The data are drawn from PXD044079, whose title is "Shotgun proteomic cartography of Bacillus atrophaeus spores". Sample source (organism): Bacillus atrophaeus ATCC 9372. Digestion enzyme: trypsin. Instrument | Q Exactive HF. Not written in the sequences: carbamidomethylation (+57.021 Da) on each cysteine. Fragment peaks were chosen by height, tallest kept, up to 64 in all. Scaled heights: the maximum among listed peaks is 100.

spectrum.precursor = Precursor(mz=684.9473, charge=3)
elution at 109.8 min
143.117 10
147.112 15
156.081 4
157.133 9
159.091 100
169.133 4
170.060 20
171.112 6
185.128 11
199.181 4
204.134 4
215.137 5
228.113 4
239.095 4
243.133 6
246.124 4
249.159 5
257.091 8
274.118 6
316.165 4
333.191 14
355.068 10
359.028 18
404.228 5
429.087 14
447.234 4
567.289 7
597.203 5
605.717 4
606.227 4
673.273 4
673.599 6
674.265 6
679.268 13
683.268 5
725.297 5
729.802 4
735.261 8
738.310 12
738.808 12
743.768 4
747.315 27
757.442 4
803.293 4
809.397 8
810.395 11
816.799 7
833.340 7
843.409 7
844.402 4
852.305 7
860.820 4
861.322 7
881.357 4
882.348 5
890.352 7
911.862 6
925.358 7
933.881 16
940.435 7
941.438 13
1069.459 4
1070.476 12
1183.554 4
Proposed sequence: WSNGDPVTAEDFEYAWK with a calcium ion in place of two protons (+37.947 Da) (unlocalised) (90%)
From protein: Oligopeptide ABC transporter (Binding lipoprotein) (BATR1942_03350, A0ABM5LUU7) | Species: Bacillus atrophaeus
Interpreted peaks: 147.11: y1, 333.19: y2, 404.23: y3, 567.29: y4, 843.41: y6, 747.32: y12++, 833.34: y14++, 890.35: y15++, 933.88: y16++, 274.12: b2, 316.17: y2-NH3, 738.81: y12-NH3++, 881.36: y15-H2O++, 925.36: y16-NH3++, 246.12: a2, 679.27: p-NH3+++, 159.09: W immonium